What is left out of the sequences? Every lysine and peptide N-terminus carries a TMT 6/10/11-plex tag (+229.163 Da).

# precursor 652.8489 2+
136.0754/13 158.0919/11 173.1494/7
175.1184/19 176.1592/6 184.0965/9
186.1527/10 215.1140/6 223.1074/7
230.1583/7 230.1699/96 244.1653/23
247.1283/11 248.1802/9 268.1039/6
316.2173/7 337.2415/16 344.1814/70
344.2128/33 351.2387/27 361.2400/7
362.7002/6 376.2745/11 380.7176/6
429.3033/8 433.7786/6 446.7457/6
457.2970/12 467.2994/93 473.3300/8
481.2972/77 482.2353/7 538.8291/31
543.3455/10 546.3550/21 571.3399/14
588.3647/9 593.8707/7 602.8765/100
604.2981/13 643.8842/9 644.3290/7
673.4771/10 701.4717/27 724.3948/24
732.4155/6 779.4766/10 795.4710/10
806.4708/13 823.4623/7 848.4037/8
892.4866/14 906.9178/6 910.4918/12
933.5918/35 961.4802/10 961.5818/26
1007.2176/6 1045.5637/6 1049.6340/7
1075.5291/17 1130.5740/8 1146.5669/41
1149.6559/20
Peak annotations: whole tag at 230.17, b(1) at 344.21, b(4) at 724.39, y(1) at 175.12, b(3) at 571.34, b(6)-H2O at 892.49, imm. Y at 136.08, b(6) at 910.49, b(2) at 457.30, y(1)-NH3 at 158.09, y(8) at 961.48, a(5) at 795.47, a(3) at 543.35, b(8) at 1130.57, y(7) at 848.40, a(2) at 429.30, y(4) at 482.24, parent-NH3^2 at 644.33, b(5) at 823.46, a(1) at 316.22, y(2)-NH3 at 215.11, b(4)^2 at 362.70, b(6)-H2O^2 at 446.75
Best candidate: NLNH(+15.99)VSYGR
Conf.: 0.90
PTMs: oxidation on H4; Molecular formula: C53[13C]4H90N17[15N]O17; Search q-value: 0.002; Precursor neutral mass: 1303.683 Da; Order taken from the database: Y7-G8

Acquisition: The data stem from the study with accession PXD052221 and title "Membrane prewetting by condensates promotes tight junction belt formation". The sample was obtained from Canis lupus familiaris. Recorded for this sample: strain: MDCK-II. Digested with trypsin. Measured on Orbitrap Fusion Lumos.